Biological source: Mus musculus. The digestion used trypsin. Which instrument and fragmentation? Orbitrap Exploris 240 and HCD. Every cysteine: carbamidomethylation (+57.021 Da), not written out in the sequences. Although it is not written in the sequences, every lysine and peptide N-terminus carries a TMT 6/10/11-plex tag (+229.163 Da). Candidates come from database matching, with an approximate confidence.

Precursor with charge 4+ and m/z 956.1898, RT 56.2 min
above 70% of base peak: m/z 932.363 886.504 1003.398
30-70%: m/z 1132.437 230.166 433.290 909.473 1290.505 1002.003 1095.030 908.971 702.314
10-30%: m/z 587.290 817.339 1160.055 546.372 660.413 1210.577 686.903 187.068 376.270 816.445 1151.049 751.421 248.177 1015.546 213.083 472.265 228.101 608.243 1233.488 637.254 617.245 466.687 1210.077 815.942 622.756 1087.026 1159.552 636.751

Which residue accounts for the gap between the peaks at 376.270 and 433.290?
Gap: 57.020 | Match: glycine (G) | Residue mass: 57.021

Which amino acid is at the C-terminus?
K = lysine.

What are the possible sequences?
GGQDDDDAETGLTEGEGEGEEEKEPENLGK
Match probability: 99%

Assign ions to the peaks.
- y1, 376.270
- y2, 433.290
- y3, 546.372
- y4, 660.413
- y6, 886.504
- y7, 1015.546
- y8(2+), 686.903
- y9(2+), 751.421
- y10(2+), 815.942
- y12(2+), 908.971
- y14(2+), 1002.003
- y16(2+), 1095.030
- y17(2+), 1159.552
- y18(2+), 1210.077
- b3, 472.265
- b4, 587.290
- b5, 702.314
- b6, 817.339
- b7, 932.363
- b8, 1003.398
- b9, 1132.437
- b10, 1233.488
- b11, 1290.505
- y17-NH3(2+), 1151.049
- internal-DA, 187.068
- whole tag, 230.166
- y10(2+) isotope, 816.445
- y12(2+) isotope, 909.473
- y17(2+) isotope, 1160.055
- y18(2+) isotope, 1210.577

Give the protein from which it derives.
Synaptotagmin-2 (Syt2, P46097), residues 116 to 145; the same sequence is also encoded elsewhere (other genes: 1).

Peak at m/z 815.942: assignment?
The ion y10(2+) gives the peak at m/z 815.942; it corresponds to the last 10 residues (EEKEPENLGK), charge 2+.

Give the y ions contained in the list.
y1, y2, y3, y4, y6, y7, y8, y9, y10, y12, y14, y16, y17 and y18.

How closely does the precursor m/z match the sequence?
Calculation gives m/z 956.2037, hence an error of -14.5 ppm.